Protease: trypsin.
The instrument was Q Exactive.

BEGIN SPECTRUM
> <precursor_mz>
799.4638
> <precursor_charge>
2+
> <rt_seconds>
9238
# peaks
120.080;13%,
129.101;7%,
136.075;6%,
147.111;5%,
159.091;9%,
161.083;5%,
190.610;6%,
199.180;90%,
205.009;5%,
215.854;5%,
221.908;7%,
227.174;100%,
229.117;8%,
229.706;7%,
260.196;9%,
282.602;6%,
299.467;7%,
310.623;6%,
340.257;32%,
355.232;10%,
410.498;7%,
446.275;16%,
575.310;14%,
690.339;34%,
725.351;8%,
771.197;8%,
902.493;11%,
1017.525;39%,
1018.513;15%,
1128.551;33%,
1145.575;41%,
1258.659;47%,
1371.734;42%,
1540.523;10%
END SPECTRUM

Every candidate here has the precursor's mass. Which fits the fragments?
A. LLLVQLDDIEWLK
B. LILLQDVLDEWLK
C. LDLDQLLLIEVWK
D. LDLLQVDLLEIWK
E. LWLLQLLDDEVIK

Candidate B.

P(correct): 99%
Fragment matches: 147.11 (y1); 260.20 (y2); 446.28 (y3); 575.31 (y4); 690.34 (y5); 902.49 (y7); 1017.53 (y8); 1145.58 (y9); 1258.66 (y10); 1371.73 (y11); 227.17 (b2); 340.26 (b3); 129.10 (y1-H2O); 1128.55 (y9-NH3); 199.18 (a2); 229.12 (int(LD)); 355.23 (int(LLQ)); 159.09 (imm(W))